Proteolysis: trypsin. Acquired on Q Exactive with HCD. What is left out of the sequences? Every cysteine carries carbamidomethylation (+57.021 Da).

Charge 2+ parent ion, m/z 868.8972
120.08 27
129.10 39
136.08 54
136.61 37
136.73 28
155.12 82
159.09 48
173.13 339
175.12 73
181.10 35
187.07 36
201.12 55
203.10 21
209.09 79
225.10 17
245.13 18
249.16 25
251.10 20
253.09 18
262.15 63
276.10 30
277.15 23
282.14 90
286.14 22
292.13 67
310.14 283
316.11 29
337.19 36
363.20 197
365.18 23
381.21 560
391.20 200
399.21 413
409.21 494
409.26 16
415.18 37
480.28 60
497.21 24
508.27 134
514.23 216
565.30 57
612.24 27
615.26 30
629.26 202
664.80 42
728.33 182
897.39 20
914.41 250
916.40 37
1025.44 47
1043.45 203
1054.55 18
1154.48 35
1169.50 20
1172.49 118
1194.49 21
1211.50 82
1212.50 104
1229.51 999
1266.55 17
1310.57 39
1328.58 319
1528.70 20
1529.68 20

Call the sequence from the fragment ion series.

The precursor's neutral mass is 1735.780 Da, given m/z 868.8972 and charge 2+.

For the y series, read from the C-terminus and start from water plus a proton (19.018):
y1 175.12: +156.10 = R
y2 262.15: +87.03 = S
y3 399.21: +137.06 = H
y4 514.23: +115.02 = D
y5 629.26: +115.03 = D
y6 728.33: +99.07 = V
y7 914.41: +186.08 = W
y8 1043.45: +129.04 = E
y9 1172.49: +129.04 = E
y10 1229.51: +57.02 = G
y11 1328.58: +99.07 = V
y13 1528.70: +200.12 = a gap (could be L/I + S, or T + V, in either order)
How far from the last y ion to MH+? 208.09 = a gap (could be A + H, in either order)

From the N-terminus, the b series, with one proton (1.007) as its origin:
b2 209.09: +208.08 = a gap (could be A + H, in either order)
b3 310.14: +101.05 = T
b4 409.21: +99.07 = V
b5 508.27: +99.06 = V
b6 565.30: +57.03 = G

Combined: <gap 208.08>TVVGEEWVDDHSR. These steps give only the mass of each gap.

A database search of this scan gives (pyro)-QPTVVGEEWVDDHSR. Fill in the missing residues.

- (pyro)-QP: calculated 208.085, observed 208.08
Whole peptide: calculated 1735.780 Da, measured 1735.780.

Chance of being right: 99%
Peak annotations: 159.09 W immonium | 173.13 int. TV-CO | 175.12 y1 | 181.10 a2 | 187.07 int. GE | 201.12 int. TV | 209.09 b2 | 225.10 int. HS | 245.13 y2-NH3 | 253.09 int. DH | 262.15 y2 | 282.14 a3 | 286.14 int. VGE | 292.13 b3-H2O | 310.14 b3 | 316.11 int. GEE | 381.21 a4 | 391.20 b4-H2O | 399.21 y3 | 409.21 b4 | 415.18 int. VGEE | 480.28 a5 | 497.21 y4-NH3 | 508.27 b5 | 514.23 y4 | 565.30 b6 | 612.24 y5-NH3 | 615.26 y10^2+ | 629.26 y5 | 664.80 y11^2+ | 728.33 y6 | 914.41 y7 | 1025.44 y8-H2O | 1043.45 y8 | 1154.48 y9-H2O | 1172.49 y9 | 1211.50 y10-H2O | 1212.50 y10-H2O isotope | 1229.51 y10 | 1310.57 y11-H2O | 1328.58 y11 | 1528.70 y13